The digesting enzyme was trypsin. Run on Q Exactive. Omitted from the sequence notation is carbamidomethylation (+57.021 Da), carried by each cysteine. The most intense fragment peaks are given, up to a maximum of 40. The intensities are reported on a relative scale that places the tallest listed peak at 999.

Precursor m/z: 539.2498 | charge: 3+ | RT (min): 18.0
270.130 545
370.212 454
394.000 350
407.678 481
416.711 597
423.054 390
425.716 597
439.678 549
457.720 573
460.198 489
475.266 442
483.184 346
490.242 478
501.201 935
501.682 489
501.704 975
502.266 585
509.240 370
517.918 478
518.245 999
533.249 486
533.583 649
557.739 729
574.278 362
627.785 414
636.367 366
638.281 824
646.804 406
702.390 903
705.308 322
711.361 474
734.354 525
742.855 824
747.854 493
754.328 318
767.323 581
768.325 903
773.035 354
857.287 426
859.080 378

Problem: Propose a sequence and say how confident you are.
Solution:
1. MKELLSM[+15.9949]EEM[+15.9949]NTK (99%)

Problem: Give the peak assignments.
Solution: {"501.201": "y8²⁺", "501.704": "y8²⁺ 13C", "502.266": "b4", "509.240": "y4", "517.918": "parent-CH4SO³⁺", "533.249": "parent-H2O³⁺", "533.583": "parent-NH3³⁺", "557.739": "y9²⁺", "627.785": "b10²⁺", "638.281": "y5", "702.390": "b6", "742.855": "y12²⁺", "767.323": "y6"}

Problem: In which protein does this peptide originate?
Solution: Uncharacterized protein (CHLRE_02g077200v5, A0A2K3E093), residues 1 to 13.